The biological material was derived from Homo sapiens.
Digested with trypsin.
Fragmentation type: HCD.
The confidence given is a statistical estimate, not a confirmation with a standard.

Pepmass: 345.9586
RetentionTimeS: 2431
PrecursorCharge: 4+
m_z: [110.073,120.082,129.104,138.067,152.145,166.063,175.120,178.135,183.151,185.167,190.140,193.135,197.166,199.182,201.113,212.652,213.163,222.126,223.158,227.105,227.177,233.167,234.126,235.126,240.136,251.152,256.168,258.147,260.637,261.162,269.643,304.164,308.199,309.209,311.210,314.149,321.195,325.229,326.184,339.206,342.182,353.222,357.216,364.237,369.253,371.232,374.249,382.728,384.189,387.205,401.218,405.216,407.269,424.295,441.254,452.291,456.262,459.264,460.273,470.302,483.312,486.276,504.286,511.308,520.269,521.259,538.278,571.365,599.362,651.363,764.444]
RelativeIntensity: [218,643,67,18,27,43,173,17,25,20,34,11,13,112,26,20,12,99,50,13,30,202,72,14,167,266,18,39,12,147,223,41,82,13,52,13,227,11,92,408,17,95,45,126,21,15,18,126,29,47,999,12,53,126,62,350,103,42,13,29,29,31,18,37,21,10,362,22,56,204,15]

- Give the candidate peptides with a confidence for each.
  EKVLFLLHPER
Est. probability: 99%
Could also be: none

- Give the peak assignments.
  401.22: y3 | 120.08: imm F | 339.21: b3-H2O | 538.28: y4 | 452.29: b4-H2O | 251.15: int(LH) | 269.64: y4²⁺ | 110.07: imm H | 651.36: y5 | 233.17: int(LF-CO) | 175.12: y1 | 240.14: b2-H2O | 261.16: int(LF) | 364.24: int(LLH) | 382.73: y6²⁺ | 199.18: int(LL-CO) | 456.26: y7²⁺ | 326.18: y5²⁺ | 599.36: b5-H2O | 223.16: int(LH-CO) | 357.22: b3 | 304.16: y2 | 258.15: b2 | 511.31: int(FLLH) | 227.18: int(LL) | 470.30: b4 | 384.19: y3-NH3 | 201.11: y3²⁺ | 520.27: y4-H2O | 185.17: int(VL-CO) | 504.29: y8-NH3²⁺ | 374.25: int(LFL) | 764.44: y6 | 227.11: int(PE) | 260.64: y4-H2O²⁺ | 213.16: int(VL)

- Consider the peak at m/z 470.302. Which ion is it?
  m/z 470.302 is labelled b4, which refers to the first 4 residues (EKVL), charge 1+.